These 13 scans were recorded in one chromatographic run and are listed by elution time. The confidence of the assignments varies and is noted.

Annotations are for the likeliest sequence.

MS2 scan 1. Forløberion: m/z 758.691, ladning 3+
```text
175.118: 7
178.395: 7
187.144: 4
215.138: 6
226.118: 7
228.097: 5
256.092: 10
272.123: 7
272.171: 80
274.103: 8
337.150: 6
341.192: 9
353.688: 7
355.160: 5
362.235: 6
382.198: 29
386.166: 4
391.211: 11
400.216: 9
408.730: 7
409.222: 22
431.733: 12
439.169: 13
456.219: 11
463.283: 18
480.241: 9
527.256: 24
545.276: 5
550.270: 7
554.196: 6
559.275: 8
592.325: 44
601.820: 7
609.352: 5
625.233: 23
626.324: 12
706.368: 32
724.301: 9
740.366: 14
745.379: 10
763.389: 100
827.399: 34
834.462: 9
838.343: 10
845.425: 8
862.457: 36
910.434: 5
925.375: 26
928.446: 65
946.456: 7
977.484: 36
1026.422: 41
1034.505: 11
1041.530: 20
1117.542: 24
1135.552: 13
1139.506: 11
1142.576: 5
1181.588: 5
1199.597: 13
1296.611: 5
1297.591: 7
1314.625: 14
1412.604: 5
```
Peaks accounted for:
175.118 → y1 +R
272.171 → y2 +P
439.169 → y3 +S[Phospho]
554.196 → y4 +D
625.233 → y5 +A
724.301 → y6 +V
838.343 → y7 +N
925.375 → y8 +S
1026.422 → y9 +T
1139.506 → y10 +L
362.235 → b1 +[TMTpro]-G
463.283 → b2 +T
592.325 → b3 +E
706.368 → b4 +N
763.389 → b5 +G
862.457 → b6 +V
341.192 → y3-H3PO4
456.219 → y4-H3PO4
527.256 → y5-H3PO4
626.324 → y6-H3PO4
740.366 → y7-H3PO4
827.399 → y8-H3PO4
928.446 → y9-H3PO4
1041.530 → y10-H3PO4
1142.576 → y11-H3PO4
1199.597 → y12-H3PO4
745.379 → b5-H2O
845.425 → b6-NH3
1117.542 → b9-NH3
834.462 → a6
187.144 → internal TL-CO
215.138 → internal TL
Proposed peptide: [TMTpro]-GTENGVNGTLTSNVADS[Phospho]PR at M+1
Assignment confidence: 90%

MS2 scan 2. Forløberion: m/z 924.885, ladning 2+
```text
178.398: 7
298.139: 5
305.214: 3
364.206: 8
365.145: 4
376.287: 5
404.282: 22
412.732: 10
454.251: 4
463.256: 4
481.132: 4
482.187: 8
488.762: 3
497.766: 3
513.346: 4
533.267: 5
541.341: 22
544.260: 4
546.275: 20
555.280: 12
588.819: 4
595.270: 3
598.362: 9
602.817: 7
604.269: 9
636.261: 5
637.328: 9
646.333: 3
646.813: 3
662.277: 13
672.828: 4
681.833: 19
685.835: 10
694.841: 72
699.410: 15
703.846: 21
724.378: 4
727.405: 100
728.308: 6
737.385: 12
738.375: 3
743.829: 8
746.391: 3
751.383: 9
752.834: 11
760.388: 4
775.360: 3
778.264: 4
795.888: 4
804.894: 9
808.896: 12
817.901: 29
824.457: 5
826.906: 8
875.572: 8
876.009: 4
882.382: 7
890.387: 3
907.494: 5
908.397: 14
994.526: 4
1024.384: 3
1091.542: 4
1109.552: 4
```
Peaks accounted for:
404.282 → b1 +[TMTpro]-V
541.341 → b2 +H
598.362 → b3 +G
727.405 → b4 +E
824.457 → b5 +P
604.269 → b8^2 +T[Phospho]SD
544.260 → y5-H3PO4
1024.384 → y9-H3PO4
907.494 → b6-H3PO4
454.251 → b6-H3PO4^2
994.526 → b7-H3PO4
497.766 → b7-H3PO4^2
1109.552 → b8-H3PO4
555.280 → b8-H3PO4^2
752.834 → b11-H3PO4^2
376.287 → a1
513.346 → a2
699.410 → a4
481.132 → internal PT[Phospho]SD
305.214 → intact tag
Proposed peptide: [TMTpro]-VHGEPT[Phospho]SDLS[Phospho]DID
Assignment confidence: 55%
Also possible: [TMTpro]-VHGEPTS[Phospho]DLS[Phospho]DID, probability 40%
Localization is not certain.
Source protein: Bromodomain-containing protein 1 (BRD1, O95696)
Taxon: Homo sapiens

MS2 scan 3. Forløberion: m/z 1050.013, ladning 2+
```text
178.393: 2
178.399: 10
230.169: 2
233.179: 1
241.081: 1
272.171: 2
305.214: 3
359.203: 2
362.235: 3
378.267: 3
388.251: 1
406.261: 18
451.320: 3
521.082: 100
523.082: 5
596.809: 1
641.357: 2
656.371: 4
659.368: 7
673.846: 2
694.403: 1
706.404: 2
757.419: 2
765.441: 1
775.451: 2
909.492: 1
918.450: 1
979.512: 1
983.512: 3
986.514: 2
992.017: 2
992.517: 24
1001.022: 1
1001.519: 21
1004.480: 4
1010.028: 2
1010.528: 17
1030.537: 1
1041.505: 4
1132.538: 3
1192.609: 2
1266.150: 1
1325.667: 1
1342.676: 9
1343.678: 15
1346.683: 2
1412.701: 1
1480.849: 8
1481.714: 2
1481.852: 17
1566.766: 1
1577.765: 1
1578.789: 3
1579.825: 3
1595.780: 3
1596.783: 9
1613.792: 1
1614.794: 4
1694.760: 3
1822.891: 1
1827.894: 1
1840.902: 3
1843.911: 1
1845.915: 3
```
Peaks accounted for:
272.171 → y2 +PR
359.203 → y3 +S
656.371 → y6 +PSL
757.419 → y7 +T
1004.480 → y9 +SC[Carbamidomethyl]
1132.538 → y10 +Q
1342.676 → y12 +PL
406.261 → b1 +[TMTpro]-T
1595.780 → y15-H3PO4
659.368 → b4-H3PO4
378.267 → a1
1001.022 → precursor-H3PO4^2
1041.505 → precursor-NH3^2
305.214 → intact tag
Proposed peptide: [TMTpro]-TPSS[Phospho]PLQSC[Carbamidomethyl]TPSLSPR
Assignment confidence: 75%
Also possible: [TMTpro]-TPS[Phospho]SPLQSC[Carbamidomethyl]TPSLSPR, probability 10%; [TMTpro]-T[Phospho]PSSPLQSC[Carbamidomethyl]TPSLSPR, probability 10%
Localization is not certain.
Source protein: Adrenocortical dysplasia protein homolog (ACD, Q96AP0)
Taxon: Homo sapiens

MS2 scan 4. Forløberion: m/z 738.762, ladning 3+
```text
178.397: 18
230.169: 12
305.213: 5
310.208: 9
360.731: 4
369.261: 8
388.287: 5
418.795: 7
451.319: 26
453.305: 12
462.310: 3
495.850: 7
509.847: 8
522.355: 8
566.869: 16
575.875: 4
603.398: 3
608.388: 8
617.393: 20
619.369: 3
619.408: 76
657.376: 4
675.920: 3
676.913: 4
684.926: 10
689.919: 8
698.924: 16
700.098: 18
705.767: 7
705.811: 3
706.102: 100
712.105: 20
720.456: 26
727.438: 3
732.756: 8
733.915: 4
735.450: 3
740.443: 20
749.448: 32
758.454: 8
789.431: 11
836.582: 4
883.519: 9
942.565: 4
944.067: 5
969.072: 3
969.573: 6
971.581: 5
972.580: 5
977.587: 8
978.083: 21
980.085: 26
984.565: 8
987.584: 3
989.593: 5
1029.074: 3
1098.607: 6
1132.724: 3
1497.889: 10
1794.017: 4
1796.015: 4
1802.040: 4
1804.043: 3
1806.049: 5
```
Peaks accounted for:
451.319 → y1 +K[TMTpro]
522.355 → y2 +A
619.408 → y3 +P
310.208 → y3^2
720.456 → y4 +T
360.731 → y4^2
883.519 → y5 +Y
984.565 → y6 +T
1098.607 → y7 +N
369.261 → b1^2 +[TMTpro]-K[TMTpro]
836.582 → b2 +V
418.795 → b2^2
453.305 → b3-H3PO4^2
509.847 → b4-H3PO4^2
1132.724 → b5-H3PO4
566.869 → b5-H3PO4^2
617.393 → b6-H3PO4^2
657.376 → b6-H2O^2
698.924 → b7-H3PO4^2
1497.889 → b8-H3PO4
749.448 → b8-H3PO4^2
789.431 → b8-H2O^2
706.102 → precursor-H3PO4^3
732.756 → precursor-H2O^3
305.213 → intact tag
Proposed peptide: [TMTpro]-K[TMTpro]VS[Phospho]LNTYTPAK[TMTpro]
Assignment confidence: 99%
Source protein: Inositol hexakisphosphate and diphosphoinositol-pentakisphosphate kinase 2 (PPIP5K2, O43314)
Taxon: Homo sapiens

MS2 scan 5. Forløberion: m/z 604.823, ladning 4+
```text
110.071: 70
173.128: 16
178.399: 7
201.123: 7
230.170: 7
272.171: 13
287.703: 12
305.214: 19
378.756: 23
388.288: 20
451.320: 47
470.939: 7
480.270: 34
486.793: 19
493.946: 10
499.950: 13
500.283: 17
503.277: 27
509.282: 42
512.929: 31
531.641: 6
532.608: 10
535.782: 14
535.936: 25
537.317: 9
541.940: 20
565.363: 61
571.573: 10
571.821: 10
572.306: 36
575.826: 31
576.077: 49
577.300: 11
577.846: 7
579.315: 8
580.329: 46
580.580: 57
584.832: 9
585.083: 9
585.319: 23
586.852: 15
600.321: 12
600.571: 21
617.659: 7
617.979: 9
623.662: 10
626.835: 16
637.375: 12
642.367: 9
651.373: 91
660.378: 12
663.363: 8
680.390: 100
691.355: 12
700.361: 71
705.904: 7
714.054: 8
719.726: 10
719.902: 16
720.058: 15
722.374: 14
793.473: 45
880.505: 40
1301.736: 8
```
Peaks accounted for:
451.320 → y1 +K[TMTpro]
565.363 → y2 +N
680.390 → y3 +D
793.473 → y4 +L
880.505 → y5 +S
509.282 → y6^2 +H
287.703 → b2^2 +[TMTpro]-LR
535.782 → b6^2
700.361 → b9^2 +TVE
512.929 → b10^3 +H
541.940 → b11^3 +S
617.979 → b13^3 +LD
663.363 → y3-NH3
500.283 → y6-H2O^2
722.374 → y10-H2O^2
378.756 → b4-H3PO4^2
486.793 → b6-H3PO4^2
537.317 → b7-H3PO4^2
577.300 → b7-H2O^2
586.852 → b8-H3PO4^2
626.835 → b8-H2O^2
1301.736 → b9-H3PO4
651.373 → b9-H3PO4^2
691.355 → b9-H2O^2
719.902 → b10-H3PO4^2
580.329 → precursor-H3PO4^4
600.321 → precursor-H2O^4
600.571 → precursor-NH3^4
173.128 → internal TV-CO
201.123 → internal TV
110.071 → immonium H
305.214 → intact tag
580.580 → precursor-H3PO4^4 iso1
Proposed peptide: [TMTpro]-LRLS[Phospho]TDTVEHSLDNK[TMTpro]
Assignment confidence: 95%
Source protein: Caspase-2 (CASP2, P42575)
Taxon: Homo sapiens

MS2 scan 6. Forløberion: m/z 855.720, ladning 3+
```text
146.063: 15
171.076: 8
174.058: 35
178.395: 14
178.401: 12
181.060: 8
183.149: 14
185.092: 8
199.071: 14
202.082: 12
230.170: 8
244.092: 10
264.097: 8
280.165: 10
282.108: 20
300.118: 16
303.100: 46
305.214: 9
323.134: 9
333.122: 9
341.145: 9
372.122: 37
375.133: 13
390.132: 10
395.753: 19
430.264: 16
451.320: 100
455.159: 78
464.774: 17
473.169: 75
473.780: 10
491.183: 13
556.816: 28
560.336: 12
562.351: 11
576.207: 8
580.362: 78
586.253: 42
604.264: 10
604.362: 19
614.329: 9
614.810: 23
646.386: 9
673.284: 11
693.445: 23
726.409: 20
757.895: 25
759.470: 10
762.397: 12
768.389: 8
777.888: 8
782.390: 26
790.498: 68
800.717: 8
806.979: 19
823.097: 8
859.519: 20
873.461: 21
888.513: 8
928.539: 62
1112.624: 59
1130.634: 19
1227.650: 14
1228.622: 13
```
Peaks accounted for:
451.320 → y1 +K[TMTpro]
580.362 → y2 +E
693.445 → y3 +L
790.498 → y4 +P
395.753 → y4^2
1228.622 → y8
614.810 → y8^2
174.058 → b1 +[Acetyl]-M
303.100 → b2 +E
390.132 → b3 +S
491.183 → b4 +T
604.264 → b5 +L
562.351 → y2-H2O
859.519 → y5-H3PO4
430.264 → y5-H3PO4^2
473.780 → y6-H3PO4^2
1130.634 → y8-H3PO4
372.122 → b3-H2O
473.169 → b4-H2O
586.253 → b5-H2O
673.284 → b6-H2O
146.063 → a1
185.092 → internal PS
202.082 → internal SN
244.092 → internal QD
282.108 → internal DPS-H2O
300.118 → internal DPS
333.122 → internal SNM
341.145 → internal QDP
375.133 → internal MQD
305.214 → intact tag
Proposed peptide: [Acetyl]-MESTLSASNMQDPSSS[Phospho]PLEK[TMTpro]
Assignment confidence: 98%
Source protein: Scm-like with four MBT domains protein 2 (SFMBT2, Q5VUG0)
Taxon: Homo sapiens

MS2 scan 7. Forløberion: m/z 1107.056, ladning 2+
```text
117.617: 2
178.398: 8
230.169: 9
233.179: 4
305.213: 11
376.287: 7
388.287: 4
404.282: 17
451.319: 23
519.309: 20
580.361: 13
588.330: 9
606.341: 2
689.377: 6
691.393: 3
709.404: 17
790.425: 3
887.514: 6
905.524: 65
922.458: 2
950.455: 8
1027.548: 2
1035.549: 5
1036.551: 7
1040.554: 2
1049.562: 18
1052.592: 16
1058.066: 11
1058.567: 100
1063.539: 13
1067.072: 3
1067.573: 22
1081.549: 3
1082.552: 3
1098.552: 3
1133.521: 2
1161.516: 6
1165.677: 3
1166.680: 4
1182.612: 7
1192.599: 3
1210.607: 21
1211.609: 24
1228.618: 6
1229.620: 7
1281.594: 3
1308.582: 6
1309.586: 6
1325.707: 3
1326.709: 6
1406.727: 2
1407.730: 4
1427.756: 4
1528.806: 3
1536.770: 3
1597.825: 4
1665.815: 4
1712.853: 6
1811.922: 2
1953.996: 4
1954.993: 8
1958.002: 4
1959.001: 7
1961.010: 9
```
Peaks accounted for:
451.319 → y1 +K[TMTpro]
580.361 → y2 +E
709.404 → y3 +E
905.524 → y5 +PV
1052.592 → y6 +F
1165.677 → y7 +L
1325.707 → y8 +C[Carbamidomethyl]
404.282 → b1 +[TMTpro]-V
519.309 → b2 +D
606.341 → b3 +S
1161.516 → b7
1308.582 → b8 +F
691.393 → y3-H2O
887.514 → y5-H2O
588.330 → b3-H2O
689.377 → b4-H3PO4
790.425 → b5-H3PO4
950.455 → b6-H3PO4
1063.539 → b7-H3PO4
1210.607 → b8-H3PO4
1406.727 → b10-H3PO4
376.287 → a1
1133.521 → a7
1058.066 → precursor-H3PO4^2
305.213 → intact tag
1166.680 → y7 iso1
1211.609 → b8-H3PO4 iso1
1309.586 → b8 iso1
1407.730 → b10-H3PO4 iso1
Proposed peptide: [TMTpro]-VDST[Phospho]TC[Carbamidomethyl]LFPVEEK[TMTpro]
Assignment confidence: 65%
Also possible: [TMTpro]-VDSTT[Phospho]C[Carbamidomethyl]LFPVEEK[TMTpro], probability 20%; [TMTpro]-VDS[Phospho]TTC[Carbamidomethyl]LFPVEEK[TMTpro], probability 15%
Localization is not certain.
Source protein: Glutamine--fructose-6-phosphate aminotransferase [isomerizing] 1 (GFPT1, Q06210)
Taxon: Homo sapiens

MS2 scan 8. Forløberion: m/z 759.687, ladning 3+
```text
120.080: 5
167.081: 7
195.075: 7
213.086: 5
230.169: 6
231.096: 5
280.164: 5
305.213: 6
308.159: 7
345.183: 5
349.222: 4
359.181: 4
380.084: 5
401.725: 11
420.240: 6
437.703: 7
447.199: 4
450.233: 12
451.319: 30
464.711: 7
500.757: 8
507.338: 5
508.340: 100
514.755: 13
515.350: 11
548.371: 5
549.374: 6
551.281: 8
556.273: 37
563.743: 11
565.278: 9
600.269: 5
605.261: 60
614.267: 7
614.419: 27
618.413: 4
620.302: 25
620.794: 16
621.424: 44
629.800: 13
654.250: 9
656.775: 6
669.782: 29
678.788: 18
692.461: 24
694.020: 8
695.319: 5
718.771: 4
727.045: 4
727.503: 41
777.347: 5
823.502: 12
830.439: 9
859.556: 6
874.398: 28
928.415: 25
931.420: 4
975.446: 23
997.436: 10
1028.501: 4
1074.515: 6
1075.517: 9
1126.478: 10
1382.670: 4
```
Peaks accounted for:
451.319 → y1 +K[TMTpro]
508.340 → y2 +G
621.424 → y3 +L
692.461 → y4 +A
823.502 → y5 +M
420.240 → b1 +[TMTpro]-D
551.281 → b2 +M
928.415 → b5 +S[Phospho]PL
620.302 → b3-H3PO4
830.439 → b5-H3PO4
997.436 → b6-H3PO4
1126.478 → b7-H3PO4
305.213 → intact tag
Proposed peptide: [TMTpro]-DMS[Phospho]PLS[Phospho]ETEMALGK[TMTpro]
Assignment confidence: 95%
Source protein: Microtubule-associated protein 4 (MAP4, P27816)
Taxon: Homo sapiens

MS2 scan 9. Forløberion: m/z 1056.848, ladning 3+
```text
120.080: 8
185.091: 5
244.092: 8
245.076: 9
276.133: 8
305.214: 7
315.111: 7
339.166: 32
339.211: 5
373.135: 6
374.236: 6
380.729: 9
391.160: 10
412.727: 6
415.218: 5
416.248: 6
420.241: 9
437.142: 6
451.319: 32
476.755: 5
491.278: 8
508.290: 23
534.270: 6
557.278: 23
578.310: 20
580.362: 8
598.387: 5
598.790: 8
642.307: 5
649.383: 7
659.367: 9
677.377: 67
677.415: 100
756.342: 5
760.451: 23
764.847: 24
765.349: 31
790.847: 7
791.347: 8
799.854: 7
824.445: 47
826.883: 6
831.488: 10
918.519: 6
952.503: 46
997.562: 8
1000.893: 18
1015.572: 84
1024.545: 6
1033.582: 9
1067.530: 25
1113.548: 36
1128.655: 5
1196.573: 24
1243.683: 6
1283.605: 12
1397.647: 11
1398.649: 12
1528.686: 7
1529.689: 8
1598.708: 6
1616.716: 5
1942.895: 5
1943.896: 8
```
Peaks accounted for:
451.319 → y1 +K[TMTpro]
580.362 → y2 +E
677.415 → y3 +P
339.211 → y3^2
1113.548 → y7
557.278 → y7^2
420.241 → b1 +[TMTpro]-D
491.278 → b2 +A
578.310 → b3 +S
677.377 → b4 +V
824.445 → b5 +F
952.503 → b6 +Q
1067.530 → b7 +D
1196.573 → b8 +E
1283.605 → b9 +S
1397.647 → b10 +N
1528.686 → b11 +M
1942.895 → b15
760.451 → y4-H3PO4
380.729 → y4-H3PO4^2
831.488 → y5-H3PO4
416.248 → y5-H3PO4^2
918.519 → y6-H3PO4
1015.572 → y7-H3PO4
508.290 → y7-H3PO4^2
1128.655 → y8-H3PO4
1243.683 → y9-H3PO4
659.367 → b4-H2O
649.383 → a4
185.091 → internal PS
244.092 → internal QD
245.076 → internal DE
276.133 → internal FQ
373.135 → internal QDE
391.160 → internal FQD
415.218 → internal SVLD
437.142 → internal PSAT[Phospho]
120.080 → immonium F
305.214 → intact tag
1398.649 → b10 iso1
1529.689 → b11 iso1
1943.896 → b15 iso1
Proposed peptide: [TMTpro]-DASVFQDESNMSVLDIPSAT[Phospho]PEK[TMTpro]
Assignment confidence: 99%
Source protein: Transcription initiation factor TFIID subunit 1 (TAF1, P21675)
Taxon: Homo sapiens

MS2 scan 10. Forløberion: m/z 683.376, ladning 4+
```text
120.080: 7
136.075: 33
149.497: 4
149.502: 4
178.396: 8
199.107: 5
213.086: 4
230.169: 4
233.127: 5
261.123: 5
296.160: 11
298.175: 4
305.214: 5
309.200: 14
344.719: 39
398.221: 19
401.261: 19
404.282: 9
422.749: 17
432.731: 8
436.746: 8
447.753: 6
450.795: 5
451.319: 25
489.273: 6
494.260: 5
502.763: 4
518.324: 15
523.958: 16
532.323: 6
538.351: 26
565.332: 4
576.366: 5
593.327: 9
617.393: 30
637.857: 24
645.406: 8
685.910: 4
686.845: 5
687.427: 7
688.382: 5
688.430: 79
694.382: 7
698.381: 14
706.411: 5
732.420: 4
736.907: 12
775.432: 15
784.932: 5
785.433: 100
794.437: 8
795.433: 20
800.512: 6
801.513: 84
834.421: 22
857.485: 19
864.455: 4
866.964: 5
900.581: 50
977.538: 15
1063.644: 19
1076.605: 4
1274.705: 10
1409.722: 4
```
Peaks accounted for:
451.319 → y1 +K[TMTpro]
538.351 → y2 +S
698.381 → y3 +C[Carbamidomethyl]
795.433 → y4 +P
398.221 → y4^2
686.845 → y9^2
834.421 → y12^2 +PPT
404.282 → b1 +[TMTpro]-V
518.324 → b2 +N
617.393 → b3 +V
688.430 → b4 +A
801.513 → b5 +L
900.581 → b6 +V
1063.644 → b7 +Y
864.455 → y5-H3PO4
432.731 → y5-H3PO4^2
977.538 → y6-H3PO4
489.273 → y6-H3PO4^2
1076.605 → y7-H3PO4
1274.705 → y9-H3PO4
637.857 → y9-H3PO4^2
688.382 → y10-H3PO4^2
736.907 → y11-H3PO4^2
785.433 → y12-H3PO4^2
866.964 → y13-H3PO4^2
199.107 → internal PT
233.127 → internal YP-CO
261.123 → internal YP
296.160 → internal PPT
298.175 → internal PTV
494.260 → internal PPTPT
593.327 → internal PPTPTV
136.075 → immonium Y
305.214 → intact tag
Proposed peptide: [TMTpro]-VNVALVYPPTPTVIS[Phospho]PC[Carbamidomethyl]SK[TMTpro]
Assignment confidence: 99%
Source protein: Malignant fibrous histiocytoma-amplified sequence 1 (MFHAS1, Q9Y4C4)
Taxon: Homo sapiens

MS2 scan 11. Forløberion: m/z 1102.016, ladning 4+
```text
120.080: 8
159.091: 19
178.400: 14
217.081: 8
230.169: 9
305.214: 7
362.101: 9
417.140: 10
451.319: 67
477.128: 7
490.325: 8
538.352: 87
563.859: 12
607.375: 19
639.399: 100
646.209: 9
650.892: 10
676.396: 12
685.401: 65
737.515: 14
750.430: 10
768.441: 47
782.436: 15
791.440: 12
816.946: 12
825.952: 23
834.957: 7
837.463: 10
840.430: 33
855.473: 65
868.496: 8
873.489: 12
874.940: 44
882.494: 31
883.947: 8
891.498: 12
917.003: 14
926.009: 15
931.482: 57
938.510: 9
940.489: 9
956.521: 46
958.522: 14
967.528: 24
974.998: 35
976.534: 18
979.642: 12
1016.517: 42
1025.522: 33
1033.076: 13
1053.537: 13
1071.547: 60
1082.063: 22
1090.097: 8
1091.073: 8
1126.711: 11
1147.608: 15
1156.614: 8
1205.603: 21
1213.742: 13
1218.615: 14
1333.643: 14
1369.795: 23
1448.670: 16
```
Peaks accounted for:
451.319 → y1 +K[TMTpro]
538.352 → y2 +S
639.399 → y3 +T
768.441 → y4 +E
855.473 → y5 +S
956.521 → y6 +T
1071.547 → y7 +D
1218.615 → y8 +F
1333.643 → y9 +D
1448.670 → y10 +D
737.515 → b1 +[TMTpro]-K[TMTpro]
979.642 → b3 +LE
490.325 → b3^2
1126.711 → b4 +F
563.859 → b4^2
1213.742 → b5 +S
607.375 → b5^2
650.892 → b6^2 +S
840.430 → b9^2 +S[Phospho]PD
883.947 → b10^2 +S
940.489 → b11^2 +L
1091.073 → b14^2 +STI
1205.603 → b16^2 +ND
750.430 → y4-H2O
837.463 → y5-H2O
938.510 → y6-H2O
1053.537 → y7-H2O
1369.795 → b7-H3PO4
685.401 → b7-H3PO4^2
791.440 → b9-H3PO4^2
834.957 → b10-H3PO4^2
874.940 → b10-H2O^2
891.498 → b11-H3PO4^2
931.482 → b11-H2O^2
974.998 → b12-H2O^2
1025.522 → b13-H2O^2
1082.063 → b14-H2O^2
1156.614 → b16-H3PO4^2
217.081 → internal DT
362.101 → internal DDM
417.140 → internal DWD
477.128 → internal DDMD
120.080 → immonium F
159.091 → immonium W
305.214 → intact tag
Proposed peptide: [TMTpro]-K[TMTpro]LEFSSS[Phospho]PDSLSTINDWDDMDDFDTSETSK[TMTpro]
Assignment confidence: 95%
Source protein: RecQ-like DNA helicase BLM (BLM, P54132)
Taxon: Homo sapiens

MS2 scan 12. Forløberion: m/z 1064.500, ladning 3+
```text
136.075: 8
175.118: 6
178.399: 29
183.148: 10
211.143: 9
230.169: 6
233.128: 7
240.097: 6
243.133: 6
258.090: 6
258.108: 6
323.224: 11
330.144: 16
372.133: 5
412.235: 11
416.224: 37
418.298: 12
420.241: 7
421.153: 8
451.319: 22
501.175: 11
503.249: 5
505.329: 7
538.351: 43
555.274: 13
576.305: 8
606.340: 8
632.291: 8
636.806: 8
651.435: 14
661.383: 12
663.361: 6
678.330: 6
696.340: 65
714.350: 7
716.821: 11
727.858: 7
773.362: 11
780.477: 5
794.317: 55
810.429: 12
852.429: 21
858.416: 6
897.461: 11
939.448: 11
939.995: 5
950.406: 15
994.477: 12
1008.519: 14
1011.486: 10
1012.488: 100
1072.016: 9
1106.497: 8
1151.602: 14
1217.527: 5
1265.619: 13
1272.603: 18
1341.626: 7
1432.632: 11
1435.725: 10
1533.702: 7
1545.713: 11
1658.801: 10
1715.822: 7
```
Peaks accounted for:
175.118 → y1 +R
416.224 → y4 +PGS
794.317 → y8
950.406 → y10 +GV
1106.497 → y12 +GV
1533.702 → y16
420.241 → b1 +[TMTpro]-D
606.340 → b3 +VS
663.361 → b4 +G
810.429 → b5 +F
897.461 → b6 +S
1012.488 → b7 +D
1272.603 → b9 +PY
1432.632 → b10 +C[Carbamidomethyl]
1545.713 → b11 +L
1658.801 → b12 +L
1715.822 → b13 +G
696.340 → y8-H3PO4
852.429 → y10-H3PO4
1008.519 → y12-H3PO4
1217.527 → y13-NH3
1265.619 → y14-H3PO4
1435.725 → y16-H3PO4
994.477 → b7-H2O
240.097 → internal EQ-H2O
243.133 → internal IE
258.108 → internal EQ
421.153 → internal PYC[Carbamidomethyl]
136.075 → immonium Y
Proposed peptide: [TMTpro]-DVSGFSDPYC[Carbamidomethyl]LLGIEQGVGVPGGS[Phospho]PGSR
Assignment confidence: 90%
Source protein: Protein unc-13 homolog D (UNC13D, Q70J99)
Taxon: Homo sapiens

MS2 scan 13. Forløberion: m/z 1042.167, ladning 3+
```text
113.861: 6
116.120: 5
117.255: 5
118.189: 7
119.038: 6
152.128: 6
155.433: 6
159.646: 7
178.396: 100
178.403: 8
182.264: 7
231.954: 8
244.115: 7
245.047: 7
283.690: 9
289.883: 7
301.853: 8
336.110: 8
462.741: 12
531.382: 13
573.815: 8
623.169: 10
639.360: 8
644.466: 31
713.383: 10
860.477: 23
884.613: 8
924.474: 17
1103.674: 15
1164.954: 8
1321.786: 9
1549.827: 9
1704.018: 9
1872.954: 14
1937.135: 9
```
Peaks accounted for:
713.383 → y3 +M[Oxidation]DK[TMTpro]
924.474 → y5 +PN
462.741 → y5^2
531.382 → b2 +[TMTpro]-IL
644.466 → b3 +L
1103.674 → b7
860.477 → y5-CH4SO
Proposed peptide: [TMTpro]-ILLPSFQDS[Phospho]EDDDDILPNM[Oxidation]DK[TMTpro]
Assignment confidence: 85%
Source protein: Mis18-binding protein 1 (MIS18BP1, Q6P0N0)
Taxon: Homo sapiens

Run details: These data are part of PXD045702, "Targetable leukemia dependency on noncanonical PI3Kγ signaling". Source species: Homo sapiens. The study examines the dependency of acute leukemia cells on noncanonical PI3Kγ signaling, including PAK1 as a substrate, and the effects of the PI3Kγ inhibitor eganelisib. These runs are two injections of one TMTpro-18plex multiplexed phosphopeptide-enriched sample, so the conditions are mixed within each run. Urea lysis, reduction/alkylation, LysC/trypsin digestion, TMTpro-18plex labelling, Fe-NTA phosphopeptide enrichment (mini-phos), StageTip desalting; nanoLC on Accucore C18 column, Orbitrap Fusion Lumos with FAIMSpro, high-resolution MS2. The proteins underwent trypsin digestion. The spectra come from Orbitrap Fusion Lumos, and fragmentation was by HCD.